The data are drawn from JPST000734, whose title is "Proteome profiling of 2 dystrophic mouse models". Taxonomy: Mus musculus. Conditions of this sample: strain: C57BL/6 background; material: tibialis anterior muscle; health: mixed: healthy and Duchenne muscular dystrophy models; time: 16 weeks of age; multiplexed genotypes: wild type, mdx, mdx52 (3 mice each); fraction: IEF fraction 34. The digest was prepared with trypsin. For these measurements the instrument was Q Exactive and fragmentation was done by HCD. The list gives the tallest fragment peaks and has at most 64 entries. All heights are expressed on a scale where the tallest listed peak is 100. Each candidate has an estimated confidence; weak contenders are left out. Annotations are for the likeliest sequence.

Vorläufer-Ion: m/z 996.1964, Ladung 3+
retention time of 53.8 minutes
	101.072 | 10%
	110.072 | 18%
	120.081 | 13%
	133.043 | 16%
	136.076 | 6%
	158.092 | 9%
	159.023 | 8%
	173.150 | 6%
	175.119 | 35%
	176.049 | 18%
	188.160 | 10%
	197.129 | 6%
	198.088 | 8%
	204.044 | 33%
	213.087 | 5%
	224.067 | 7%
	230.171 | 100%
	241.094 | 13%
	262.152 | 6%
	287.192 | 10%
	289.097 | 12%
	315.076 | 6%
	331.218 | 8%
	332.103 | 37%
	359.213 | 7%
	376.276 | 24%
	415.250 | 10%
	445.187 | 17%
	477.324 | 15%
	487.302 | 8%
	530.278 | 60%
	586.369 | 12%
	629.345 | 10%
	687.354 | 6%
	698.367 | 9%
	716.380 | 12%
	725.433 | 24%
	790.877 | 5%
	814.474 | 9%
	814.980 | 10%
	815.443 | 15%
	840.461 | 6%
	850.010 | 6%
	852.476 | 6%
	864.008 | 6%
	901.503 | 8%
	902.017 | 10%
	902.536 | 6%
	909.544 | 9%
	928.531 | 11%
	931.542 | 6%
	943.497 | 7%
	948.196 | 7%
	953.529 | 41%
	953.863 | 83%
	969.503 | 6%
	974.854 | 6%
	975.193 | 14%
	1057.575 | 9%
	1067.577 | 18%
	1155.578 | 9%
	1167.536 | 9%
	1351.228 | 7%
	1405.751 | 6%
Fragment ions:
175.119: y1 +R
262.152: y2 +S
287.192: b1 +[TMT6plex]-G
415.250: b2 +Q
530.278: b3 +D
629.345: b4 +V
716.380: b5 +S
815.443: b6 +V
928.531: b7 +L
1057.575: b8 +E
814.474: b12++
864.008: b13++ +V
1067.577: b16++ +YED
158.092: y1-NH3
698.367: b5-H2O
101.072: imm Q
136.076: imm Y
230.171: tag ion
814.980: b12++ M+1
Proposed sequence: [TMT6plex]-GQDVSVLEVGGK[TMT6plex]VYEDM[Oxidation]ILAM[Oxidation]SR (99%)
Calculated mass: 2985.5557 Da
Precursor mass error: +3.9 ppm
Intensity explained: 37%
Precursor neutral mass: 2985.567 Da
Stretches of unproven order: V9-K12, Y14-D16, M17-M21